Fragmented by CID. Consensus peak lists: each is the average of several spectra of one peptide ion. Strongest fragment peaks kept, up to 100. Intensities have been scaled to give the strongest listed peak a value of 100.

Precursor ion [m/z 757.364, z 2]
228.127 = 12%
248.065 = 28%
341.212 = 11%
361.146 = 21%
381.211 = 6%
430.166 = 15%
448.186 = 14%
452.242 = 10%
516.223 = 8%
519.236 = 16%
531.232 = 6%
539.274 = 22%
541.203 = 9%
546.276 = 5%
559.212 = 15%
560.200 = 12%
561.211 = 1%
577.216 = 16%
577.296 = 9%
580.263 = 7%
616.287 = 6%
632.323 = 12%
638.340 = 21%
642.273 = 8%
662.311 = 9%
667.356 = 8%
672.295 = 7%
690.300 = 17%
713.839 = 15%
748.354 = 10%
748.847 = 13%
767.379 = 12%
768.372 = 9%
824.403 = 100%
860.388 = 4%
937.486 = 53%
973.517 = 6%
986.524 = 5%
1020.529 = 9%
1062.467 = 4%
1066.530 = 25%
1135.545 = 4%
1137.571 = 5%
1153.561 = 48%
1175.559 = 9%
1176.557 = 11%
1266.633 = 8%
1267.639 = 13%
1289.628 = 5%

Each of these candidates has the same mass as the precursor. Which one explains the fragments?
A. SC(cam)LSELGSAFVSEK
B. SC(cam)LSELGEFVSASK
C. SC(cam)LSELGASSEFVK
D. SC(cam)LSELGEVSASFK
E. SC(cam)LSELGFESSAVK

Option D, SC(cam)LSELGEVSASFK. b and y ions with a match: 13 for A, 14 for B, 13 for C, 18 for D and 13 for E.

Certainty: confident
Ions assigned:
824.403	y8
937.486	y9
1153.561	y11
248.065	b2
1066.530	y10
539.274	y5
638.340	y6
361.146	b3
690.300	b6
577.216	b5
430.166	b4-H2O
559.212	b5-H2O
713.839	y13^2
448.186	b4
748.847	precursor-NH3^2
1267.639	y12+i
767.379	y7
452.242	y4
748.354	precursor-H2O^2
662.311	a6
577.296	y11^2
768.372	y7+i
1266.633	y12
672.295	b6-H2O
381.211	y3
1062.467	b10
1135.545	y11-H2O